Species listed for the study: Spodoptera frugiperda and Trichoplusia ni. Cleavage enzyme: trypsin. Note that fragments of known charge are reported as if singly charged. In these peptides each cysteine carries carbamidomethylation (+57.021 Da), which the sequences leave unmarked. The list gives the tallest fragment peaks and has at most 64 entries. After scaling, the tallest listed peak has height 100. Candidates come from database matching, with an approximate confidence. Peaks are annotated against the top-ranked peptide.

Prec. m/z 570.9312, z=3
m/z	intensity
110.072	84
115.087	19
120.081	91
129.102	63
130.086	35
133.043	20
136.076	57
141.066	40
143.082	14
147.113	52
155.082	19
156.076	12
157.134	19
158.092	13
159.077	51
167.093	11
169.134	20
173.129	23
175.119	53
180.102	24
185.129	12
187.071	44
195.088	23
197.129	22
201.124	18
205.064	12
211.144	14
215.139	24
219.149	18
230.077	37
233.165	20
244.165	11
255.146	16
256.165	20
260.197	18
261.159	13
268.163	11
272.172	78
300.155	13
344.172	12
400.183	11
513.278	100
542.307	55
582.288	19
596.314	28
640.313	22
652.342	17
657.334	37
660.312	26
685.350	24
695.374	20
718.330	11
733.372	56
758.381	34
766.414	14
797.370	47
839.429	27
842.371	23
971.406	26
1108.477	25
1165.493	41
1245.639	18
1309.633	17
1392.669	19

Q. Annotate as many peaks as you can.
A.
  110.072 imm(H)
  120.081 imm(F)
  129.102 y1-H2O
  130.086 y1-NH3
  133.043 imm(C(cam))
  136.076 imm(Y)
  147.113 y1
  159.077 a2
  187.071 b2
  260.197 y2
  300.155 b3
  640.313 y5
  842.371 y7
  971.406 y8
  1108.477 y9
  1165.493 y10

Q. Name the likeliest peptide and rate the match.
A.
1. GEIFVGHESN[Deamidated]GYCIK (prob. 98%)

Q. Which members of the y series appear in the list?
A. y1, y2, y5, y7, y8, y9 and y10.